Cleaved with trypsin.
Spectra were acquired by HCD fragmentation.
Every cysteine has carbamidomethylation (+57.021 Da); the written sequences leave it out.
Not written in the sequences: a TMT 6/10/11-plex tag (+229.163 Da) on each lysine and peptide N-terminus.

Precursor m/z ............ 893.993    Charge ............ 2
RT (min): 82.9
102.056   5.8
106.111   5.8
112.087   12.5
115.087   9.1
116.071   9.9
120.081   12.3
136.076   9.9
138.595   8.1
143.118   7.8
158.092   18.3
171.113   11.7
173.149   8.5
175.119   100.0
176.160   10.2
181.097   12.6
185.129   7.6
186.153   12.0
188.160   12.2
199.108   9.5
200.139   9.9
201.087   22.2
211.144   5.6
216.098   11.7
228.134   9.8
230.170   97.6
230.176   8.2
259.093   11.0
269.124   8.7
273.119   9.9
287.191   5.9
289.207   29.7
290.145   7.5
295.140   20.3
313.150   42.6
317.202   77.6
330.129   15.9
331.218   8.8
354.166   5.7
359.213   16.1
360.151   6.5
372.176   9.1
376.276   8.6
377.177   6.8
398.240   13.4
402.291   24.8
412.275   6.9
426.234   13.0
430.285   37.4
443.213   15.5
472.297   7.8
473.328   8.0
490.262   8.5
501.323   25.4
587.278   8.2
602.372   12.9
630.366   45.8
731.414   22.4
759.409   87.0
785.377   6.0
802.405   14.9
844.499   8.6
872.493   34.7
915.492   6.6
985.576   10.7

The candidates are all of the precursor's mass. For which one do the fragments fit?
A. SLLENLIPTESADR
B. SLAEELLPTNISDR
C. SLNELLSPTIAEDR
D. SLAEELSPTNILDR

The answer is SLAEELLPTNISDR, option B. Count the b and y ions that match: 4 for A, 13 for B, 4 for C and 10 for D.

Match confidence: 99%
Peak annotations:
mz,ion
102.056,Imm-E
112.087,Imm-R-NH3
158.092,y1-NH3
171.113,PT-CO internal
175.119,y1
181.097,PT-H2O internal
185.129,LA internal
199.108,PT internal
200.139,NI-CO internal
201.087,AE internal
211.144,LP internal
216.098,TN internal
228.134,NI internal
230.170,tag ion
259.093,EE internal
273.119,y2-NH3
289.207,a1
290.145,y2
295.140,PTN-H2O internal
313.150,PTN internal
317.202,b1
330.129,AEE internal
354.166,EEL-H2O internal
360.151,y3-NH3
372.176,EEL internal
377.177,y3
402.291,a2
412.275,b2-H2O
426.234,LPTN internal
430.285,b2
443.213,LAEE internal
473.328,a3
490.262,y4
501.323,b3
587.278,y5-NH3
602.372,a4
630.366,b4
731.414,a5
759.409,b5
785.377,y7-NH3
802.405,y7
844.499,a6
872.493,b6
915.492,y8
985.576,b7